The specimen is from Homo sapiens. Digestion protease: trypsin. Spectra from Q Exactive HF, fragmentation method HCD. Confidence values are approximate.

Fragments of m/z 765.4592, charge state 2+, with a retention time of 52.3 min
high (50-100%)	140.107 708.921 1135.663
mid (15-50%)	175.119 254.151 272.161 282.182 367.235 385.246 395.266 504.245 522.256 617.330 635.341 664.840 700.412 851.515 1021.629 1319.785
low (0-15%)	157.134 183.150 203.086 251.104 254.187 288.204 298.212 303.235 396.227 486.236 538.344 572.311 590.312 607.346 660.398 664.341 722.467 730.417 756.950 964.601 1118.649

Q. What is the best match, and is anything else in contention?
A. IPK(+56.03)NGIEK(+56.03)HLLR
Est. probability: 0.90

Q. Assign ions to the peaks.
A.
175.12	y1
183.15	a2
254.19	internal PK(+56.03)-CO
282.18	internal PK(+56.03)
288.20	y2
395.27	b3
396.23	internal PK(+56.03)N
538.34	y4
660.40	y10^2+
700.41	y11-NH3^2+
708.92	y11^2+
722.47	y5
756.95	precursor-NH3^2+
851.52	y6
964.60	y7
1021.63	y8
1118.65	y9-NH3
1135.66	y9
1319.79	y10

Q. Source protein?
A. Asparagine synthetase [glutamine-hydrolyzing] (ASNS, P08243), residues 438 to 449.

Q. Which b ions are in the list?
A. b3.